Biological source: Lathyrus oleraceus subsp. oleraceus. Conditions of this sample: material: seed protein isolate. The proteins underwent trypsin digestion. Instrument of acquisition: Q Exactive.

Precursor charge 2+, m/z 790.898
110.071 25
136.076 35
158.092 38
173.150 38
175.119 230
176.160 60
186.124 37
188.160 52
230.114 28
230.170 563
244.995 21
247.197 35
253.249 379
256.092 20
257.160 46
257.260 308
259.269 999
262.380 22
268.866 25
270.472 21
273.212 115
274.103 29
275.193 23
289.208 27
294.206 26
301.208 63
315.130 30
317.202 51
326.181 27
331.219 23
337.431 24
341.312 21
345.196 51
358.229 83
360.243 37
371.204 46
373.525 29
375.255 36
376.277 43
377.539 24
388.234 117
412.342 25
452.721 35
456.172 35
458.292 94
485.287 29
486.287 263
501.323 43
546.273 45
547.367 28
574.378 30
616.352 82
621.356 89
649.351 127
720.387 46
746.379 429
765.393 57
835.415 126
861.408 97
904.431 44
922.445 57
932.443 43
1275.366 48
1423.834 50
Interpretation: (+229.16)-AGQYADSAAENVR - very strong, 99%
Mods: a TMT 6/10/11-plex tag on the N-terminus; Bonds covered: 9 of 12; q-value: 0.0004; Protein: Late embryogenesis abundant protein ECP63-like domain-containing protein (KIW84_031478, A0A9D4XRX4); Location: 167-179; Taxon: Pisum sativum; Measured neutral mass: 1579.781 Da; Order not shown by the fragments: A8-E10, N11-V12
What each peak is: 230.17 [whole tag], 746.38 [y7], 486.29 [b3], 175.12 [y1], 649.35 [b4], 835.42 [b6], 388.23 [y3], 273.21 [a1], 861.41 [y8], 458.29 [a3], 621.36 [a4], 358.23 [b2], 301.21 [b1], 922.45 [b7], 371.20 [y3-17], 720.39 [b5], 257.16 [y2-17], 904.43 [b7-18], 932.44 [y9], 158.09 [y1-17], 136.08 [Y immonium], 315.13 [AEN internal], 274.10 [ADS internal], 230.11 [SAA internal], 256.09 [ADS-18 internal]